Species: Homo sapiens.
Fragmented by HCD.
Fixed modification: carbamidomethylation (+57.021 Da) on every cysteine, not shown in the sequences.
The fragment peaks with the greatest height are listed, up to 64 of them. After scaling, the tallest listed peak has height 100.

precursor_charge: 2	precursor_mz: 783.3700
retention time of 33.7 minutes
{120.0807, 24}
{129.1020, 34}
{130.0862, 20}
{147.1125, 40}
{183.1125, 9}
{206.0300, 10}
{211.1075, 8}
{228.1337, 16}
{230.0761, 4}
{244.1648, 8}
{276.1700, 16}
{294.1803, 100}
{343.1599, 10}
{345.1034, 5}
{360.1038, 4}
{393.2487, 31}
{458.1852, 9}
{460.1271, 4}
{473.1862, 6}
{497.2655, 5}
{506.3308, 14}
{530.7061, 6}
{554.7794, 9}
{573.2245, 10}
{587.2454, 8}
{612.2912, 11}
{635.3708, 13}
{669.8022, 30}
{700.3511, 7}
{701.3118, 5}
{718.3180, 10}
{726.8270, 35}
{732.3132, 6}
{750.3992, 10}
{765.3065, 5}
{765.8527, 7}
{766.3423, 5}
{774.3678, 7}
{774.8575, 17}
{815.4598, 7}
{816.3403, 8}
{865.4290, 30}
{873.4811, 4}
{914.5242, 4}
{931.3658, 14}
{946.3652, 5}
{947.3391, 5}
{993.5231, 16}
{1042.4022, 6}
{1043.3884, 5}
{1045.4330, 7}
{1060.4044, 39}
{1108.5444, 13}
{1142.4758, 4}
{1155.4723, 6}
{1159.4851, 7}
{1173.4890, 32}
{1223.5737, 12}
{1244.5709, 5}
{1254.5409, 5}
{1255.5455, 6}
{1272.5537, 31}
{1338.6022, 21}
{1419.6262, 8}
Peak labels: y1+ (147.1125), y2+ (294.1803), y3+ (393.2487), y4+ (506.3308), y5+ (635.3708), y6+ (750.3992), y7+ (865.4290), y8+ (993.5231), y8++ (497.2655), y9+ (1108.5444), y9++ (554.7794), y10+ (1223.5737), y10++ (612.2912), y11+ (1338.6022), y11++ (669.8022), y12++ (726.8270), b2+ (228.1337), b3+ (343.1599), b4+ (458.1852), b6+ (701.3118), b7+ (816.3403), b8+ (931.3658), b9+ (1060.4044), b9++ (530.7061), b10+ (1173.4890), b10++ (587.2454), b11+ (1272.5537), b12+ (1419.6262), y1-H2O+ (129.1020), y1-NH3+ (130.0862), y2-H2O+ (276.1700), y12-NH3++ (718.3180), b2-NH3+ (211.1075), b9-H2O+ (1042.4022), b9-NH3+ (1043.3884), b10-H2O+ (1155.4723), b11-H2O+ (1254.5409), prec-H2O++ (774.3678), prec-NH3++ (774.8575), internal-ND (230.0761), internal-NDD (345.1034), internal-DDE (360.1038), internal-NDDD (460.1271), internal-DDEI (473.1862), imm(F) (120.0807), b11-H2O+ isotope (1255.5455)
Possible peptides: {"LNDDDKDDEIVFK": "99%"}
PTMs: none
Mass error: -0.2 ppm
Intensity explained: 87%
Species: Homo sapiens